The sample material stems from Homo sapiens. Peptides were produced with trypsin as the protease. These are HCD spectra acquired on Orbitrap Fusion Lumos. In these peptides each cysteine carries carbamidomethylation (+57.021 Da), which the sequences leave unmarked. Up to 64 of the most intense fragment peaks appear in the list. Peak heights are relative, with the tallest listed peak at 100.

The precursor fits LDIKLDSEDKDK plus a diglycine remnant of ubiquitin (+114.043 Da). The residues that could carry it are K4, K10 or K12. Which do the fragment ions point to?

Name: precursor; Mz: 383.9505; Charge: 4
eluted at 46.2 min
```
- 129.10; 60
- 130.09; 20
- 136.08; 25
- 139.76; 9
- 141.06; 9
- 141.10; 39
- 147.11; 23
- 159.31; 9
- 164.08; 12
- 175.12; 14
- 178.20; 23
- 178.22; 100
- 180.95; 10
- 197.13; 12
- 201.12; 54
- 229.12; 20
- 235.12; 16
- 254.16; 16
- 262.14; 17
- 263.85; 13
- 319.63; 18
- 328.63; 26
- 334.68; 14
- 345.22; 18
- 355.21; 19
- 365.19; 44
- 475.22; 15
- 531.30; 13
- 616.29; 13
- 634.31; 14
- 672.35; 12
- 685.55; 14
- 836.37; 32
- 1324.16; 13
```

The modification is placed on K4, which gives LDIK[+114.0429]LDSEDKDK. y8++ at 475.22, y5 at 634.31 and y7 at 836.37 can be explained by K4 but not by K10. It is K4, and not K12, that fits y1 at 147.11, y2 at 262.14 and y7 at 836.37.

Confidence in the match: very strong
What each peak is: 129.10 (y1-H2O), 130.09 (y1-NH3), 147.11 (y1), 201.12 (a2), 229.12 (b2), 262.14 (y2), 475.22 (y8++), 616.29 (y5-H2O), 634.31 (y5), 836.37 (y7)